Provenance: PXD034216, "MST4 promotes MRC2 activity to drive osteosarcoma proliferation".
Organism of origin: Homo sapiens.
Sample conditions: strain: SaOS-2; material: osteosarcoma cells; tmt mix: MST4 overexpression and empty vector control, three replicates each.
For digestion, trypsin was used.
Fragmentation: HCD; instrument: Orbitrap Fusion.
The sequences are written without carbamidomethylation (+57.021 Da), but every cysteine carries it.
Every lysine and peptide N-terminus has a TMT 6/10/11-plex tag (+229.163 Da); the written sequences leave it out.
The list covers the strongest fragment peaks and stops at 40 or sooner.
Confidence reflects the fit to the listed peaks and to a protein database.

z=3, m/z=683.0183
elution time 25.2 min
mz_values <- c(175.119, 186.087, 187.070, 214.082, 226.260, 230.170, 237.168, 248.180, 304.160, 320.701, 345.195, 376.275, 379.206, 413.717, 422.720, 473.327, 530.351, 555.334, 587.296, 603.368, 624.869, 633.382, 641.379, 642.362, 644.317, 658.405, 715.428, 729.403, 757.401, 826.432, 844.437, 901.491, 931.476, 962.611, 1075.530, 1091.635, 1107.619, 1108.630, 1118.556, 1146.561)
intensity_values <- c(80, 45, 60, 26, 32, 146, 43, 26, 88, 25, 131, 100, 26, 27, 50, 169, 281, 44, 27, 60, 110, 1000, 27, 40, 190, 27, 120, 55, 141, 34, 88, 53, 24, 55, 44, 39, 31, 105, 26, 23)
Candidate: N[+0.9840]QGGGLSSSGAGEGQGPK, 99%
Modifications: deamidation on N1
Elemental formula: C78[13C]8H141N23[15N]2O32
Calculated monoisotopic mass: 2046.0384 Da
Matched intensity: 50%
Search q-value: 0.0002
Protein's organism: Homo sapiens
Order not shown by the fragments: Q2-G4, S9-G10, G12-E13
Matched peaks:
186.09	QG internal
187.07	GE internal
230.17	intact tag
237.17	y2(2+)
345.20	b1
376.28	y1
473.33	y2
530.35	y3
587.30	b4
641.38	y4-17
644.32	b5
658.41	y4
715.43	y5
729.40	a6
757.40	b6
826.43	b7-18
844.44	b7
901.49	y7
931.48	b8
1075.53	b10
1118.56	a11
1146.56	b11